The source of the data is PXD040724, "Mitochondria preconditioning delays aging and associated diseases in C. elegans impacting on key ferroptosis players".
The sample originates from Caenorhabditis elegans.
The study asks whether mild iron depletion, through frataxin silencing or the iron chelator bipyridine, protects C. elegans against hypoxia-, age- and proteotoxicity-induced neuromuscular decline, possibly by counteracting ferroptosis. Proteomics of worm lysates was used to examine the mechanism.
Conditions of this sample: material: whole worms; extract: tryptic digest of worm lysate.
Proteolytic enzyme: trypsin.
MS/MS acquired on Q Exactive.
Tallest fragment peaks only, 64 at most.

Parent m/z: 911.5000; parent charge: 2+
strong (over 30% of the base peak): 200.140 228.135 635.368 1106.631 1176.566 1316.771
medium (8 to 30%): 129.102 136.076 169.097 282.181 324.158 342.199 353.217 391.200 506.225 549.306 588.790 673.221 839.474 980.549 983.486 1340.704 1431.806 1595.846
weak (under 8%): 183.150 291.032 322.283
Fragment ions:
1106.631 y10+
1316.771 y12+
200.140 a2+
228.135 b2+
136.076 immonium Y
391.200 b3+
839.474 y7+
1431.806 y13+
506.225 b4+
169.097 int. PA
282.181 int. LPA
Candidate: NLYDPLPAVIFFGLSR
Probability correct: 0.90
PTMs: none | Formula: C88H132N20O22 | Calculated mass: 1820.9825 Da | Error: +1.6 ppm | Explained intensity: 62% | Cleavages seen: 5 of 15 | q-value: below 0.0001 | Order not shown by the fragments: N1-L2, P5-L6, P7-V9, I10-R16